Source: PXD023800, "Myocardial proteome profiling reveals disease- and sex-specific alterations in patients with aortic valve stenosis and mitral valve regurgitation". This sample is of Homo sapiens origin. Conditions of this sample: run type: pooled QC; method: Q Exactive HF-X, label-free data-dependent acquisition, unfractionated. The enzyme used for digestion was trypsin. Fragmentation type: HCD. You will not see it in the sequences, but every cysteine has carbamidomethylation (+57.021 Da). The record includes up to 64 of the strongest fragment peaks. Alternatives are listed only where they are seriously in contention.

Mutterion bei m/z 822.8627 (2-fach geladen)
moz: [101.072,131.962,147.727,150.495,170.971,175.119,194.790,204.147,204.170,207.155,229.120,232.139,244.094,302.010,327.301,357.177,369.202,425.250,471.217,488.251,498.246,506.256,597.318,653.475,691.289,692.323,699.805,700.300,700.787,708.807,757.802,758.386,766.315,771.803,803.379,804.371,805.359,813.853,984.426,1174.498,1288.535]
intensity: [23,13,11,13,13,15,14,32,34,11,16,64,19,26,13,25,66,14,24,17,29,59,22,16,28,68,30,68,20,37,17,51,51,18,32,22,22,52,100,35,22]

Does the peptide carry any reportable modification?
Yes, this peptide carries oxidation to kynurenine on W5.

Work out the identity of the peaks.
y1	175.119
y2	232.139
y3	369.202
y4	506.256
y6	692.323
y8	984.426
y9	1174.498
y10	1288.535
y11^2	708.807
y12^2	766.315
b2	229.120
b3	357.177
b4	471.217
y11-H2O^2	699.805
y11-NH3^2	700.300
y12-NH3^2	757.802
prec-H2O^2	813.853
internal DQ	244.094
immonium Q	101.072

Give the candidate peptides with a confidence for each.
IDQNW[Trp->Kynurenin]YEGEHHGR - fairly high, 90%

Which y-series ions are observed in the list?
y1, y2, y3, y4, y6, y8, y9, y10, y11 and y12.